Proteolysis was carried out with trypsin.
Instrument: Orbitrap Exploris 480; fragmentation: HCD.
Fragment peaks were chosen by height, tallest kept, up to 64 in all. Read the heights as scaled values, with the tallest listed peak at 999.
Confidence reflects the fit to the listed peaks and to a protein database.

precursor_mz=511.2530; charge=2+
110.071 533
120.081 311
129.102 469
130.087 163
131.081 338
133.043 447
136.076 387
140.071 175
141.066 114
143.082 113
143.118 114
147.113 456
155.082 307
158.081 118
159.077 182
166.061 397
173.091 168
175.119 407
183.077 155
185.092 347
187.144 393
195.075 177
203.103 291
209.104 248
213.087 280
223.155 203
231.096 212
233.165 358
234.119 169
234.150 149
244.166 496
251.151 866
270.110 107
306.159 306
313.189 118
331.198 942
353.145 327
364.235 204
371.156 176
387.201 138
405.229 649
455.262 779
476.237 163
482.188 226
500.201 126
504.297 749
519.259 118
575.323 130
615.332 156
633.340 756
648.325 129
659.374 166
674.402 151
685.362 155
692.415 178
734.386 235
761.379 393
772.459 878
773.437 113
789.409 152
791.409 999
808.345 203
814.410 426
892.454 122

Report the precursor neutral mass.
1020.491 Da, found by subtracting 1.00728 from the m/z and multiplying the difference by 2.

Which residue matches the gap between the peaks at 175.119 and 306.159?
Observed difference: 131.040. Matching residue: methionine (M). Residue mass: 131.040.

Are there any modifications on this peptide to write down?
No, none to report.

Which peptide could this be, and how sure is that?
1) ETGTEVVMR (confident)

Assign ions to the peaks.
y7 791.409 | y5 633.340 | y4 504.297 | y3 405.229 | y1 175.119 | y2 306.159 | a2 203.103 | b2-18 213.087 | y6 734.386 | b2 231.096 | b4-18 371.156 | y5-18 615.332 | y7-18^2 387.201 | b5-18 500.201 | y8 892.454 | b3-18 270.110
Another precursor seems to contribute: LHLQTVPSK [z=2] - y1 147.113 | b2 251.151 | y3 331.198 | b3 364.235 | y6 659.374 | y7 772.459